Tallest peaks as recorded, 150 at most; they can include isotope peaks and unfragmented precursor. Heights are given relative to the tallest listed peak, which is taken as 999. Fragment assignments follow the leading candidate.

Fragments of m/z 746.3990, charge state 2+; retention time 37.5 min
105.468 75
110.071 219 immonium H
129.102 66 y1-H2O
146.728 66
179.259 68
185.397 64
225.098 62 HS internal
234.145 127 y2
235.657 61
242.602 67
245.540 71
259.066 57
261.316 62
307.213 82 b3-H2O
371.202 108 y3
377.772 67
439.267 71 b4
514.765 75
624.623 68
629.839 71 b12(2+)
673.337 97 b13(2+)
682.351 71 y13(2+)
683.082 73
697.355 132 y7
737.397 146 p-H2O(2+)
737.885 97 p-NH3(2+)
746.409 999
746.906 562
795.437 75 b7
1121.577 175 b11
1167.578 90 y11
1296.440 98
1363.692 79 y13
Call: KPVNLNEPTGAHSK
Confidence in the match: 0.99
Mods: none; Calculated monoisotopic mass: 1490.7841 Da; Share of listed intensity explained: 41%; Bond coverage: 7 of 13; Neutral mass: 1490.783 Da

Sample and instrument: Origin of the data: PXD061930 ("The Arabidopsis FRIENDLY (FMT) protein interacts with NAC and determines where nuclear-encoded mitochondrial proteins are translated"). Organism(s): Arabidopsis thaliana. Proteolysis: trypsin. Source instrument: Q Exactive Plus.